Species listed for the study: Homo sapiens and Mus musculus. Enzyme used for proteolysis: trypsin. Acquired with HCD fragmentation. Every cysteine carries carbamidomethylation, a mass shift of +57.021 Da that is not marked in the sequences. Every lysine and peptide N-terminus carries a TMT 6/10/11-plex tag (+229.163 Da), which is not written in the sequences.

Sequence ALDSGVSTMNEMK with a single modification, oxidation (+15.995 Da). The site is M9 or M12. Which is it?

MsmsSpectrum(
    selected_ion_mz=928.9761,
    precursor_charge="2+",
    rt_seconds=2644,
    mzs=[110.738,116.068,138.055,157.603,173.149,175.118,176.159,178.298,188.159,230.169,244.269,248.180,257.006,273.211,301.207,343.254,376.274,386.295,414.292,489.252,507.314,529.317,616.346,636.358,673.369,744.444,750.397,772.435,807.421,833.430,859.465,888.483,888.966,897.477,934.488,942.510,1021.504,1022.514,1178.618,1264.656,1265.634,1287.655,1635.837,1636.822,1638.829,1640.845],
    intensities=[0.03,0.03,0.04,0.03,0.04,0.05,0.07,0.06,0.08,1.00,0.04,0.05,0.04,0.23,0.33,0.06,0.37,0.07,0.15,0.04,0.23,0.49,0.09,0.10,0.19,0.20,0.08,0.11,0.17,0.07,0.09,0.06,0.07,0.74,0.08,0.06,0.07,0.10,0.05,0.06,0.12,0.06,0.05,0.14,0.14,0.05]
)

Result: site M9, ALDSGVSTM[Oxidation]NEMK. When tested against y2 at 507.314, y3 at 636.358 and y4 at 750.397, the placement at M9 holds and the placement at M12 does not.

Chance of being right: 99%
Ion assignments: 230.169: tag ion, 529.317: b3, 376.274: y1, 301.207: b1, 507.314: y2, 273.211: a1, 744.444: a6, 673.369: b5, 414.292: b2, 772.435: b6, 636.358: y3, 616.346: b4, 859.465: b7, 750.397: y4, 934.488: y6-CH4SO, 833.430: y5-CH4SO, 386.295: a2, 942.510: b8-H2O